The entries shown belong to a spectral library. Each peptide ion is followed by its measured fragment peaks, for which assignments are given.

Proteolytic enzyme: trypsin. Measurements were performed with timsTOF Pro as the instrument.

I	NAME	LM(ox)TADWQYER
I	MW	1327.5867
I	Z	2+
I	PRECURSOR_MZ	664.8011
# m/e	Relative intensity	annotation
261.125	76	b2
298.172	20
344.164	39	b3-H2O
362.172	56	b3
415.200	24	b4-H2O
433.210	25	b4
467.223	138	y3
530.225	40	b5-H2O
548.238	32	b5
567.252	70
578.254	70	y4-NH3
589.246	26
595.281	241	y4
655.796	49	precursor-H2O^2
688.311	21
733.323	19
765.330	21
781.359	563	y5
878.363	32
896.388	500	y6
949.399	24
967.426	418	y7
1024.447	27
1033.443	28
1034.429	23
1050.456	178	y8-H2O
1068.472	1000	y8
1078.458	68
1105.467	21
1116.469	18
1133.500	19
1134.500	44
1151.512	99	y9-CH4SO
1179.486	62
1197.495	173	y9-H2O
1215.506	118	y9
1246.578	127
1264.592	300
1311.577	70
1328.592	51	precursor
Conf.: 99%